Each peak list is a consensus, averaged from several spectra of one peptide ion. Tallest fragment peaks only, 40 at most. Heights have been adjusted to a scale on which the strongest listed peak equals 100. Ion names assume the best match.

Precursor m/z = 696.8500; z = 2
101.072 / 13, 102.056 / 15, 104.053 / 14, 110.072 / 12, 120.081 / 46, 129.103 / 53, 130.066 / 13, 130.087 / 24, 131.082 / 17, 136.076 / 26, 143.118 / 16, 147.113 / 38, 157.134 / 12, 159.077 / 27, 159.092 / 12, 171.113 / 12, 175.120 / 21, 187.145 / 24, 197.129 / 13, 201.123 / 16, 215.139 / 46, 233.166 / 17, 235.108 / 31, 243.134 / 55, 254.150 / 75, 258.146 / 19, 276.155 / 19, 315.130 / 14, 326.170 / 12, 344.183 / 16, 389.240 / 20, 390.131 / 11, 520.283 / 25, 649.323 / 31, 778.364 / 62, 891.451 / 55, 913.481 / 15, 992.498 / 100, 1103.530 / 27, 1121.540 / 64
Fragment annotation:
102.056,imm(E)
104.053,imm(M)
129.103,y_1-H2O
130.087,y_1-NH3
147.113,y_1
258.146,y_2-H2O
276.155,y_2
326.170,internal TLE-H2O
344.183,internal TLE
389.240,y_3
390.131,internal EEM
520.283,y_4
649.323,y_5
778.364,y_6
891.451,y_7
992.498,y_8
Peptide: TDLATLEEMLEK
Probability: 95%
Competing matches: n/a
Mods: none; Molecular formula: C59H101N13O23S; Matched intensity: 45%; Bond coverage: 8 of 11; Residues the ladder does not order: T1-A4

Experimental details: Sample organism: Escherichia coli. Fragmentation was carried out by HCD.